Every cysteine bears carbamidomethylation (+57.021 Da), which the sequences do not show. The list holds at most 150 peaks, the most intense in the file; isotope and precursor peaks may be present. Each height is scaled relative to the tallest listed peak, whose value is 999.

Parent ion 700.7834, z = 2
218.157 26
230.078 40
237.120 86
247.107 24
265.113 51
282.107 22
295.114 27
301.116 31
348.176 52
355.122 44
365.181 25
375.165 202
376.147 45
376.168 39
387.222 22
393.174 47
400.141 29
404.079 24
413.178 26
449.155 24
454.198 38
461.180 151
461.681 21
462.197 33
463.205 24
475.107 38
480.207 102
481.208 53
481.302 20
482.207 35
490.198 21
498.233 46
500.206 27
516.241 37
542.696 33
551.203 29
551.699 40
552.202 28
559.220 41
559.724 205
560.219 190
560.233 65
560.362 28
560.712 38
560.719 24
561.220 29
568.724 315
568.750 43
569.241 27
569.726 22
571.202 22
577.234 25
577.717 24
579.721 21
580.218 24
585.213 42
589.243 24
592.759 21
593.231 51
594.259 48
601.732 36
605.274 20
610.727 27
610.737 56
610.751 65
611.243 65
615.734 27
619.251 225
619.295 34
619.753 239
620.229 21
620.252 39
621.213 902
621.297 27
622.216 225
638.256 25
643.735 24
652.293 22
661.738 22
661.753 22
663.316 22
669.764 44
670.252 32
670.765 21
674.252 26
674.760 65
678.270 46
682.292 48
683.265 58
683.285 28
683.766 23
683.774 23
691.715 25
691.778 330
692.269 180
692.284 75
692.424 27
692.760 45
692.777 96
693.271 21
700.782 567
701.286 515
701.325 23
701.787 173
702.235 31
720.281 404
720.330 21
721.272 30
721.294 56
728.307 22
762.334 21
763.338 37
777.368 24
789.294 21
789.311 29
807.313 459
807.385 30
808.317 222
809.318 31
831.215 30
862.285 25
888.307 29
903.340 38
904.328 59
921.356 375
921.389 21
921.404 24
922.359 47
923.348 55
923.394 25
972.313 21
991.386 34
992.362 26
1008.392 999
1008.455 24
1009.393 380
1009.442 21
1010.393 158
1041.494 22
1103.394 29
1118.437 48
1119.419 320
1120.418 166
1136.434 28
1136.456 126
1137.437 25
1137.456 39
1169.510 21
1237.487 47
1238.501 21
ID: YTQSNSVCY(+79.97)AK [0.99]
Chemical formula: C56H86N15O23PS; Monoisotopic mass: 1399.5479 Da; Mass error: +3.1 ppm; Bonds covered: 8 of 10; From protein: Bifunctional purine biosynthesis protein ATIC (ATIC, P31939); Protein positions: 427-437; Protein's organism: Homo sapiens; Order taken from the database: Y9-K11
Peak annotations: y3 at 461.180 | y4 at 621.213 | y5 at 720.281 | y6 at 807.313 | y7 at 921.356 | y8 at 1008.392 | y9 at 1136.434 | y9^2+ at 568.724 | y10 at 1237.487 | y10^2+ at 619.251 | b2 at 265.113 | b3 at 393.174 | b4 at 480.207 | b5 at 594.259 | y6-H2O at 789.311 | y7-H2O at 903.340 | y7-NH3 at 904.328 | y9-H2O at 1118.437 | y9-NH3 at 1119.419 | y9-H2O^2+ at 559.724 | y9-NH3^2+ at 560.219 | y10-NH3^2+ at 610.737 | b2-H2O at 247.107 | b3-H2O at 375.165 | b3-NH3 at 376.147 | b4-H2O at 462.197 | b5-NH3 at 577.234 | b7-H2O at 762.334 | b7-NH3 at 763.338 | b8-NH3 at 923.348 | a2 at 237.120 | a3 at 365.181 | precursor-H2O^2+ at 691.778 | precursor-NH3^2+ at 692.269 | precursor^2+ at 700.782 | int. CY(+79.97)A at 475.107 | b3-H2O 13C at 376.168 | b4 13C at 481.208 | b4 13C2 at 482.207 | y10-NH3^2+ 13C at 611.243 | y10^2+ 13C at 619.753 | y10^2+ 13C2 at 620.252 | y4 13C at 622.216 | precursor-H2O^2+ 13C at 692.284 | precursor^2+ 13C at 701.286 | precursor^2+ 13C2 at 701.787 | y6 13C at 808.317 | y6 13C2 at 809.318 | y7 13C at 922.359 | y8 13C at 1009.393 | y8 13C2 at 1010.393 | y9-NH3 13C at 1120.418 | y9 13C at 1137.437

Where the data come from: The biological material was derived from Homo sapiens. Recorded for this sample: strain: HEK293T; material: cell lysate; extract: TiO2 phosphopeptide enrichment. Digestion: trypsin.